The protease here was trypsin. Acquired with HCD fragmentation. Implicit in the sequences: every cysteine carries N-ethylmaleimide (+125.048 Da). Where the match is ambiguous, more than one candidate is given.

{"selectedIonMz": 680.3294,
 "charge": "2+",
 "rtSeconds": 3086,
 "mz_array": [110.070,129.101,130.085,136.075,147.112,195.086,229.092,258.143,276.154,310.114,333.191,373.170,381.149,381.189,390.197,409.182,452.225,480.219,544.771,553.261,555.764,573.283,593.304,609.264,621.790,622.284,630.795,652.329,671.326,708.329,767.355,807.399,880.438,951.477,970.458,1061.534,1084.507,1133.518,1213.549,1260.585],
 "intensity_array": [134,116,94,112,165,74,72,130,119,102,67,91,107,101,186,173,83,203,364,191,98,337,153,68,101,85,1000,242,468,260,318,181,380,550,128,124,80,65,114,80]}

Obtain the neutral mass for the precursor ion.
1358.644 Da = 2 × (m/z − 1.00728).

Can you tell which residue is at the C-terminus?
K, that is, lysine.

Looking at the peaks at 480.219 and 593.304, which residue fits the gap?
A difference of 113.085 is observed; it matches leucine or isoleucine (L/I), residue mass 113.084.

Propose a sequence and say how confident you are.
VDGHAIDVYNEK (secure)

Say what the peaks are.
110.070: immonium H, 129.101: y1-H2O, 130.085: y1-NH3, 136.075: immonium Y, 147.112: y1, 195.086: int GH, 258.143: y2-H2O, 276.154: y2, 310.114: int DGH, 373.170: y3-NH3, 381.149: int DGHA, 381.189: a4, 390.197: y3, 409.182: b4, 452.225: a5, 480.219: b5, 544.771: y9^2, 553.261: y4, 573.283: y10^2, 593.304: b6, 621.790: y11-H2O^2, 622.284: y11-NH3^2, 630.795: y11^2, 652.329: y5, 671.326: p-H2O^2, 708.329: b7, 767.355: y6, 807.399: b8, 880.438: y7, 951.477: y8, 970.458: b9, 1084.507: b10, 1213.549: b11, 1260.585: y11

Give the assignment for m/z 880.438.
Peak m/z 880.438 -> y7: the last 7 residues (IDVYNEK), charge 1+.

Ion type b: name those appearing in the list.
b4, b5, b6, b7, b8, b9, b10 and b11.

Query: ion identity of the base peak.
What appears at m/z 630.795 is y11^2, namely the last 11 residues (DGHAIDVYNEK), charge 2+.